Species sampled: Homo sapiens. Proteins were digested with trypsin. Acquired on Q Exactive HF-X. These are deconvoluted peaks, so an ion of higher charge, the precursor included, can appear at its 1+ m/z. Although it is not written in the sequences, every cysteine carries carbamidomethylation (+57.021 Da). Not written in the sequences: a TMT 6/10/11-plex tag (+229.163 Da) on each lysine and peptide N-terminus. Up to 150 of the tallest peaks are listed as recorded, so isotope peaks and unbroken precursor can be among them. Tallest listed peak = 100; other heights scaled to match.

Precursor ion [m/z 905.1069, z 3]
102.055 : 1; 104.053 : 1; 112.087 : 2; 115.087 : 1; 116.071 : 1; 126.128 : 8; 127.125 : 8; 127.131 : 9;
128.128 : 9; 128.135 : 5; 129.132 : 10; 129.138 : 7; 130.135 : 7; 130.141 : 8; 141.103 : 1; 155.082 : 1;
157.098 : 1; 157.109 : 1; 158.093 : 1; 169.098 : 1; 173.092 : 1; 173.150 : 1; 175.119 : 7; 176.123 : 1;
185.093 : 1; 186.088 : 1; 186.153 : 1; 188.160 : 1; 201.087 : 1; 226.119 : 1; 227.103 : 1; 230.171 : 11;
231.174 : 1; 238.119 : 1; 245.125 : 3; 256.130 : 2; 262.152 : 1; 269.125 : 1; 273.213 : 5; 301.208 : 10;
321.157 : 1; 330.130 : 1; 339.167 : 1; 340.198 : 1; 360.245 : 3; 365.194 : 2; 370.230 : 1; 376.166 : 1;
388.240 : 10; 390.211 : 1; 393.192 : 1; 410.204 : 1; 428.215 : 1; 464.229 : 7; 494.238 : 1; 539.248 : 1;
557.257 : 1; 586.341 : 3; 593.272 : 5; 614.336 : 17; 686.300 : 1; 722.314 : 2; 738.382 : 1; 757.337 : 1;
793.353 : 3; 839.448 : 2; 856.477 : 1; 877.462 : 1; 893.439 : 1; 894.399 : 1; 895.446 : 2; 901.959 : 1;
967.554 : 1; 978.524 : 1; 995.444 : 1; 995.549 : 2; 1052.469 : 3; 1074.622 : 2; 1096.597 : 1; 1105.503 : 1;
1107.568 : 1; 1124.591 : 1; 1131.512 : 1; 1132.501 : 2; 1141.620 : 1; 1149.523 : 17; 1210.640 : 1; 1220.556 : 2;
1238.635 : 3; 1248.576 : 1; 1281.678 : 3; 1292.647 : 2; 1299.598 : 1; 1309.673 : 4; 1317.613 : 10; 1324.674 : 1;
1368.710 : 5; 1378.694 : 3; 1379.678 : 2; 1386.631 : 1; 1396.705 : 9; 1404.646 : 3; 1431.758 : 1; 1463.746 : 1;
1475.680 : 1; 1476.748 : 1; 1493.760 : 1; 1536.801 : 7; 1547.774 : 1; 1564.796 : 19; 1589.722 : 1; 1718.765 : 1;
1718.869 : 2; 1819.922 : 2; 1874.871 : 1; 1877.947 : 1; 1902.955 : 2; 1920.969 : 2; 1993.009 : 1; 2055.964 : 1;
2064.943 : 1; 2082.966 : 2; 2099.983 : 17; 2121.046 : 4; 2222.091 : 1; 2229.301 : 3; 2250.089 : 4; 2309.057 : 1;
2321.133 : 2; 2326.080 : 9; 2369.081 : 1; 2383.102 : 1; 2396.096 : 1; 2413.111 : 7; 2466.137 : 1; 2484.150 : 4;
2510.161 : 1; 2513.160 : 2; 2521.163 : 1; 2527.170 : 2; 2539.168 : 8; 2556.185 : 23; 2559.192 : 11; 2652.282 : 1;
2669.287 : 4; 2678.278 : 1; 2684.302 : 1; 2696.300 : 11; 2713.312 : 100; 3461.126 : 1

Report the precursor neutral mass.
2712.299 Da, i.e. (m/z − 1.00728) × 3.

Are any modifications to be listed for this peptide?
No modifications to list.

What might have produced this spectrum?
1) ASPEPQRENASPAPGTTAEEAMSR, 0.99

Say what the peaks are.
mz,ion
175.119,y1
262.152,y2
393.192,y3
464.229,y4
593.272,y5
722.314,y6
793.353,y7
894.399,y8
995.444,y9
1052.469,y10
1149.523,y11
1220.556,y12
1317.613,y13
1404.646,y14
1475.680,y15
1589.722,y16
1718.765,y17
1874.871,y18
2099.983,y20
2326.080,y22
2413.111,y23
301.208,b1
388.240,b2
614.336,b4
839.448,b6
995.549,b7
1124.591,b8
1238.635,b9
1309.673,b10
1396.705,b11
1493.760,b12
1564.796,b13
1718.869,b15
1819.922,b16
1920.969,b17
2121.046,b19
2250.089,b20
2321.133,b21
157.109,y1-18
158.093,y1-17
245.125,y2-17
376.166,y3-17
1131.512,y11-18
1132.501,y11-17
1299.598,y13-18
1386.631,y14-18
2082.966,y20-17
2309.057,y22-17
2396.096,y23-17
370.230,b2-18
978.524,b7-17
1107.568,b8-17
1292.647,b10-17
1378.694,b11-18
1379.678,b11-17
738.382,b12-18^2
1547.774,b13-17
1902.955,b17-18
273.213,a1
360.245,a2
586.341,a4
967.554,a7
1096.597,a8
1210.640,a9
1281.678,a10
1368.710,a11
1536.801,a13
2222.091,a20
2713.312,precursor
141.103,int PA-28
155.082,int PG
157.098,int SP-28
169.098,int PA
173.092,int TA
185.093,int SP
186.088,int NA
201.087,int AE
226.119,int PQ
227.103,int PE
238.119,int ASP-18
256.130,int ASP
330.130,int AEE
428.215,int PGTTA
557.257,int PGTTAE
102.055,immonium E
104.053,immonium M
112.087,immonium R-17
230.171,tag ion
126.128,tag reporter
127.125,tag reporter
127.131,tag reporter
128.128,tag reporter
128.135,tag reporter
129.132,tag reporter
129.138,tag reporter
130.135,tag reporter
130.141,tag reporter
176.123,y1 13C
231.174,tag ion 13C

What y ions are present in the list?
y1, y2, y3, y4, y5, y6, y7, y8, y9, y10, y11, y12, y13, y14, y15, y16, y17, y18, y20, y22 and y23.

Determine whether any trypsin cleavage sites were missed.
The peptide has 1, after R7.

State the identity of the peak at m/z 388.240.
The m/z 388.240 peak is b2, meaning the first 2 residues (AS), charge 1+.